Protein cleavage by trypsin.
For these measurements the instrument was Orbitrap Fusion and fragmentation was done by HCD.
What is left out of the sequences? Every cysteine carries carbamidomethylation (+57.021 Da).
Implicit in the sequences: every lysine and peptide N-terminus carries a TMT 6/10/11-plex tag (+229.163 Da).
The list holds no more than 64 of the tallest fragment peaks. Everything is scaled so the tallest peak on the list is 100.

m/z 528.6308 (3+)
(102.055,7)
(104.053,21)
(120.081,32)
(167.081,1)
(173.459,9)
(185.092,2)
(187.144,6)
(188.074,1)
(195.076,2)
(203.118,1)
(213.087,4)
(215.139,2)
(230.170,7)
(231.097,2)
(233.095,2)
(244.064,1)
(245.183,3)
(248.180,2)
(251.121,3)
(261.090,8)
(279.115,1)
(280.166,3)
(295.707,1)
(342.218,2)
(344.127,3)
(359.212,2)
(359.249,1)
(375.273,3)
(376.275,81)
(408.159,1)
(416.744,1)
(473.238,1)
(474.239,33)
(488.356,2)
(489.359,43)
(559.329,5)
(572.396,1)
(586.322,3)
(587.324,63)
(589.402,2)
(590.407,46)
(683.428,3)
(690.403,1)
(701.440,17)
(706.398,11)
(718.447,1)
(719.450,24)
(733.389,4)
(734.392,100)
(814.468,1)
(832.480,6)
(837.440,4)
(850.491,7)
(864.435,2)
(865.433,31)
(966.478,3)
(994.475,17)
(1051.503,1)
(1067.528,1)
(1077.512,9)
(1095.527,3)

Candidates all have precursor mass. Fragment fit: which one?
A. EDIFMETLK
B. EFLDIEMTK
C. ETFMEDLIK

A, i.e. EDIFMETLK. Matched fragment ions of the b and y series: 14 for A, 4 for B and 5 for C.

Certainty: 0.99
Peaks accounted for: {"734.39": "b4", "376.28": "y1", "587.32": "b3", "590.41": "y3", "489.36": "y2", "474.24": "b2", "120.08": "F immonium", "865.43": "b5", "719.45": "y4", "104.05": "M immonium", "994.48": "b6", "701.44": "y4-H2O", "706.40": "a4", "1077.51": "b7-H2O", "261.09": "internal-ME", "102.06": "E immonium", "230.17": "cleaved tag", "850.49": "y5", "187.14": "internal-TL-CO", "832.48": "y5-H2O", "559.33": "a3", "213.09": "internal-ET-H2O", "837.44": "a5", "1095.53": "b7", "245.18": "y2²⁺", "966.48": "a6", "251.12": "internal-FM-CO", "233.10": "internal-ME-CO", "359.21": "b1", "215.14": "internal-TL", "231.10": "internal-ET", "416.74": "y5-H2O²⁺", "572.40": "y3-H2O", "359.25": "y1-NH3", "295.71": "y3²⁺", "279.12": "internal-FM", "408.16": "internal-FME", "1067.53": "a7"}